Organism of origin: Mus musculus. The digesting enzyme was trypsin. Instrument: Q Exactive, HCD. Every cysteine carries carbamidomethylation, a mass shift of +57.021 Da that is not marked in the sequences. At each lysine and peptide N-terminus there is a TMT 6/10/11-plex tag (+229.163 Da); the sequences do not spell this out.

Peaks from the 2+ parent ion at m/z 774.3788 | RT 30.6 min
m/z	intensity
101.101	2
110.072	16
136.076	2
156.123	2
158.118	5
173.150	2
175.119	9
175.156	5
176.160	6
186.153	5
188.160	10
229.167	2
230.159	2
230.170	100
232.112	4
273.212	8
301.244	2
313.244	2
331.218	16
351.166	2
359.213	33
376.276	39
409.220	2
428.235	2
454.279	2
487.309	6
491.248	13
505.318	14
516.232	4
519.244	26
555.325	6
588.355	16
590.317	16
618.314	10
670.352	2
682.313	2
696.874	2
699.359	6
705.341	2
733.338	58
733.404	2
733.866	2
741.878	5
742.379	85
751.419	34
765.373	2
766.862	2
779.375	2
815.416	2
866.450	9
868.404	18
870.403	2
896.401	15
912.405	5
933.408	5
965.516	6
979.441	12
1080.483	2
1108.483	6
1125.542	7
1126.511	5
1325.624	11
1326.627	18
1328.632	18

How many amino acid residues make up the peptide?
It has 8 residues.

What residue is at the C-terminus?
Lysine (K).

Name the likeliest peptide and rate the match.
ECVDYM[+15.9949]EK (99%)

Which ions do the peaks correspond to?
136.076: imm(Y) | 230.170: whole tag | 331.218: a1 | 359.213: b1 | 376.276: y1 | 487.309: y2-H2O | 491.248: a2 | 505.318: y2 | 519.244: b2 | 588.355: y3-CH4SO | 590.317: a3 | 618.314: b3 | 705.341: a4 | 733.338: b4 | 742.379: parent-CH4SO++ | 751.419: y4-CH4SO | 765.373: parent-H2O++ | 815.416: y4 | 866.450: y5-CH4SO | 868.404: a5 | 896.401: b5 | 965.516: y6-CH4SO | 979.441: b6-CH4SO | 1108.483: b7-CH4SO | 1125.542: y7-CH4SO

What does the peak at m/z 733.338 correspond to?
m/z 733.338 is labelled b4, which refers to the first 4 residues (ECVD), charge 1+.